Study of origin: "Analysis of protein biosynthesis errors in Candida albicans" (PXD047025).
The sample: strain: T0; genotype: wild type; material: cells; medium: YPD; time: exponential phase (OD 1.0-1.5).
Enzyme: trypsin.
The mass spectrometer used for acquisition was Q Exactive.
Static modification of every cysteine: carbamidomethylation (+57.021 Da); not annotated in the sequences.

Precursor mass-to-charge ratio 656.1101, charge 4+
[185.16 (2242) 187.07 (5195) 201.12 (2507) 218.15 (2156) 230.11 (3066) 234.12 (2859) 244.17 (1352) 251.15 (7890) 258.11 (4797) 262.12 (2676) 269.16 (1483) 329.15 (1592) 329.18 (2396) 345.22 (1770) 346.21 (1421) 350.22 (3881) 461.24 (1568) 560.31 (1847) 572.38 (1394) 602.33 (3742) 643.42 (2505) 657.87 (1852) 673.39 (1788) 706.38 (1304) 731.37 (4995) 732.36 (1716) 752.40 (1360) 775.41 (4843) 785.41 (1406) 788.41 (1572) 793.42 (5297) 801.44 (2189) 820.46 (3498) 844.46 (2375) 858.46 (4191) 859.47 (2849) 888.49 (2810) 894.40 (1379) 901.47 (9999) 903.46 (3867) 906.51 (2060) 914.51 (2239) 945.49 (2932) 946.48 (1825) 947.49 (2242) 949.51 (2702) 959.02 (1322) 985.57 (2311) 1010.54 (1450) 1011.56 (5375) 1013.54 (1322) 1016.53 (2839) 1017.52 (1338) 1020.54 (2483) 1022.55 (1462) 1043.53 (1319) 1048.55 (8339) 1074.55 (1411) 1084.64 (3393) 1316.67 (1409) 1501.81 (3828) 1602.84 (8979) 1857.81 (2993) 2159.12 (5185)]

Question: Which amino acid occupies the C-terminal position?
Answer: Lysine, written K.

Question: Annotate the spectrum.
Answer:
m/z 201.12: y2-NH3
m/z 218.15: y2
m/z 251.15: b2
m/z 329.18: y3-NH3
m/z 346.21: y3
m/z 350.22: b3
m/z 461.24: y4
m/z 560.31: y5
m/z 673.39: y6
m/z 706.38: b6
m/z 775.41: b7-H2O
m/z 788.41: y7
m/z 793.42: b7
m/z 858.46: y16^2
m/z 888.49: b8-H2O
m/z 906.51: b8
m/z 949.51: y18-H2O^2
m/z 1013.54: y19-H2O^2
m/z 1016.53: y9
m/z 1022.55: y19^2
m/z 1316.67: y12
m/z 1501.81: y14
m/z 1602.84: y15
m/z 2159.12: y20

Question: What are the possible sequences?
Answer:
1. LHVIDQSLLTGKDGKLDDLVDQAK (prob. 0.99)

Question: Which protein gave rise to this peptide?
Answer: 6-phosphogluconolactonase-like protein (SOL3, Q59PZ6), residues 107 to 130.

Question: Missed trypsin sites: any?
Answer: Missed sites: 2, after K12 and K15.

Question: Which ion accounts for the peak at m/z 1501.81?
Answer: m/z 1501.81 is due to y14, that is, the last 14 residues (GKDGKLDDLVDQAK), charge 1+.

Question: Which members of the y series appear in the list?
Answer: y2, y3, y4, y5, y6, y7, y9, y12, y14, y15, y16, y19 and y20.